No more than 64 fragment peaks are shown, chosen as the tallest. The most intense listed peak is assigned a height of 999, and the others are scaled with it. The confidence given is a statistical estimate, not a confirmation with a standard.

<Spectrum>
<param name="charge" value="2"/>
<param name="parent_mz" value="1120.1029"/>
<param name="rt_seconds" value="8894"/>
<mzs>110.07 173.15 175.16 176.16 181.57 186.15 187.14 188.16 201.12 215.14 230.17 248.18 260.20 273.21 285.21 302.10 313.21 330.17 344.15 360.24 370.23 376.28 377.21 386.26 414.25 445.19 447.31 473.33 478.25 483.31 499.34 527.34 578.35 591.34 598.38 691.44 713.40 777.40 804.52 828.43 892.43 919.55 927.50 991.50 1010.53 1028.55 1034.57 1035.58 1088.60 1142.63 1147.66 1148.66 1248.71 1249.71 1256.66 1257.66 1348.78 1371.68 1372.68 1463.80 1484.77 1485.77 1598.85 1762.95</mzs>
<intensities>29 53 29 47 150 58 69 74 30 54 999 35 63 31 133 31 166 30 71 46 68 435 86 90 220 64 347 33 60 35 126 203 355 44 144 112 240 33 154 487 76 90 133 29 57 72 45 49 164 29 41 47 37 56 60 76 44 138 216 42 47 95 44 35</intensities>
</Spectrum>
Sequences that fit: {"[+229.1629]-M[+15.9949]TLADDVTLDDLIMAK[+229.1629]": "99%"}
PTMs: a TMT 6/10/11-plex tag on the N-terminus, oxidation on M1 and a TMT 6/10/11-plex tag on K16
Calculated monoisotopic mass: 2238.1893 Da
Error: +0.9 ppm
Cleavages seen: 14 of 15
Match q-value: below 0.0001
Species: Mus musculus
Precursor neutral mass: 2238.191 Da
Order not shown by the fragments: A4-D5
Marked peaks:
m/z 230.17: tag ion
m/z 302.10: internal ADD
m/z 330.17: internal TLD
m/z 344.15: internal LDD
m/z 376.28: y1
m/z 377.21: b1
m/z 414.25: b2-CH4SO
m/z 445.19: internal TLDD
m/z 447.31: y2
m/z 478.25: b2
m/z 527.34: b3-CH4SO
m/z 578.35: y3
m/z 591.34: b3
m/z 598.38: b4-CH4SO
m/z 691.44: y4
m/z 713.40: b5-CH4SO
m/z 777.40: b5
m/z 804.52: y5
m/z 828.43: b6-CH4SO
m/z 892.43: b6
m/z 919.55: y6
m/z 927.50: b7-CH4SO
m/z 991.50: b7
m/z 1028.55: b8-CH4SO
m/z 1034.57: y7
m/z 1035.58: y7 M+1
m/z 1147.66: y8
m/z 1148.66: y8 M+1
m/z 1248.71: y9
m/z 1249.71: y9 M+1
m/z 1256.66: b10-CH4SO
m/z 1257.66: b10-CH4SO M+1
m/z 1371.68: b11-CH4SO
m/z 1372.68: b11-CH4SO M+1
m/z 1484.77: b12-CH4SO

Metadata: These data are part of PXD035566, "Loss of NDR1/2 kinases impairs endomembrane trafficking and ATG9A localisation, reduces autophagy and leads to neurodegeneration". The sample under study is from Mus musculus. Recorded for this sample: strain: C57BL/6J background; material: hippocampus; time: postnatal day 20; extract: total proteome (phospho-enrichment flow-through), high-pH reversed-phase fraction; tmt mix: 5 control and 5 Ndr1/2 double knockout hippocampi; fraction: high-pH fraction 4. Proteolysis was carried out with trypsin. Spectra were acquired by HCD fragmentation; the instrument was Orbitrap Eclipse.